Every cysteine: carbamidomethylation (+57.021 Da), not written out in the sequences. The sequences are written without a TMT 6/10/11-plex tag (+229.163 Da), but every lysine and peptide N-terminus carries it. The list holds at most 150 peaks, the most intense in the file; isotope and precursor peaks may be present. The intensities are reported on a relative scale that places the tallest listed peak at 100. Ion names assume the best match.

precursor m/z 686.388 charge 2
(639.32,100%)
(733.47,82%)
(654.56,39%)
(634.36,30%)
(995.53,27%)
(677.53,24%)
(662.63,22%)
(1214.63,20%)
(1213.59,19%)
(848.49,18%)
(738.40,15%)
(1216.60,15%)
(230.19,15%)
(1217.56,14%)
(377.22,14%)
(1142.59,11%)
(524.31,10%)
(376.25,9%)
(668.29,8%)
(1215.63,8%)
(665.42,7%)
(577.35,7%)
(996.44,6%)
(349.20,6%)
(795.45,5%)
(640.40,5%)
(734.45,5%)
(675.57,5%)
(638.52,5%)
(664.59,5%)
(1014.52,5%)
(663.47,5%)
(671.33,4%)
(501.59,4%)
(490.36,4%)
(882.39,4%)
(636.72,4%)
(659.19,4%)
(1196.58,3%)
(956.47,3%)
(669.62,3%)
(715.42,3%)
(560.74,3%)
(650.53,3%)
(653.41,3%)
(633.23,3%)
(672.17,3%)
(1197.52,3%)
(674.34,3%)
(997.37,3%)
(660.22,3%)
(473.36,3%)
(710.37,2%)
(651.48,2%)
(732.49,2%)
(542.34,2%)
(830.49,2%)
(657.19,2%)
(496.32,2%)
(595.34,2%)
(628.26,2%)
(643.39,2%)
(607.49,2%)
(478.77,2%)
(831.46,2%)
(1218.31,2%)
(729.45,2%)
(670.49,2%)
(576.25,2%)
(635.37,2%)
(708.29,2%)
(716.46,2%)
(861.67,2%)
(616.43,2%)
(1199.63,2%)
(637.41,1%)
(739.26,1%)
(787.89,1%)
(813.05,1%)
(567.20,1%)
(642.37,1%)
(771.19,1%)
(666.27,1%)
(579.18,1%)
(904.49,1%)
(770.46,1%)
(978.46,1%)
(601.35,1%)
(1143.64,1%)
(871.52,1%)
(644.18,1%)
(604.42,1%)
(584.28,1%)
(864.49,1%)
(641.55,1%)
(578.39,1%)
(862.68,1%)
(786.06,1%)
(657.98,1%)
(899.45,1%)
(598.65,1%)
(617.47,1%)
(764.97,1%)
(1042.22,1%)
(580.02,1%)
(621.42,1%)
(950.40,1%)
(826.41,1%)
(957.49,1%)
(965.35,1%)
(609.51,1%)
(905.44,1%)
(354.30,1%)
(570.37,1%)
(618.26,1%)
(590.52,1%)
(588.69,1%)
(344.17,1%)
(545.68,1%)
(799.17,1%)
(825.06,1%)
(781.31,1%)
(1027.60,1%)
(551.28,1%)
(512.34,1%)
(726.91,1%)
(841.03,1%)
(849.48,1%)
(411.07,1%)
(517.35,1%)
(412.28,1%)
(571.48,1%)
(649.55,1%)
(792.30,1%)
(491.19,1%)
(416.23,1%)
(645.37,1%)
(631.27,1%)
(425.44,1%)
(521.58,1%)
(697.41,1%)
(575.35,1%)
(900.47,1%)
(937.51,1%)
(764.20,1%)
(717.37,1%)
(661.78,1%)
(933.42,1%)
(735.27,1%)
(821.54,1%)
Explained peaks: 349.20 -> a1 | 376.25 -> y1 | 377.22 -> b1 | 473.36 -> y2-NH3 | 490.36 -> y2 | 491.19 -> y2 13C | 496.32 -> a2 | 524.31 -> b2 | 577.35 -> y3 | 578.39 -> y3 13C | 634.36 -> y4 | 635.37 -> y4 13C | 639.32 -> b3 | 640.40 -> b3 13C | 677.53 -> prec-H2O++ | 710.37 -> a4 | 715.42 -> y5-H2O | 716.46 -> y5-H2O 13C | 733.47 -> y5 | 734.45 -> y5 13C | 738.40 -> b4 | 739.26 -> b4 13C | 795.45 -> b5 | 830.49 -> y6-H2O | 848.49 -> y6 | 849.48 -> y6 13C | 882.39 -> b6 | 995.53 -> y7
Best match: FFDVGSNK, 99%
Mods: only the fixed ones; Formula: C58[13C]8H100N12[15N]2O17; Share of listed intensity explained: 51%; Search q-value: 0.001; Measured neutral mass: 1370.761 Da; Specificity: one end was not made by the enzyme; Residues the ladder does not order: none

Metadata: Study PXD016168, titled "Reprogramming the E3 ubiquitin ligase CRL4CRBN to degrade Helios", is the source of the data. This one is from Homo sapiens. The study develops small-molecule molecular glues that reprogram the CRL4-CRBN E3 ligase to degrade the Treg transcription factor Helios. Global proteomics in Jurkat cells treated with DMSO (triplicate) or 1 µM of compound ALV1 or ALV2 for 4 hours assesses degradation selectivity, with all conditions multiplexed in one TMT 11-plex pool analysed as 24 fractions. Conditions of this sample: run type: fraction series; strain: Jurkat; material: cells; health: T-cell acute lymphoblastic leukemia cell line; time: 4 hours; tmt channels: vehicle (DMSO) x3, ALV1 1 µM, ALV2 1 µM; fraction: 6. Proteins were cut into peptides with trypsin. Instrument: Orbitrap Fusion Lumos, CID. Fragment masses are of low resolution, good to about 0.5 m/z.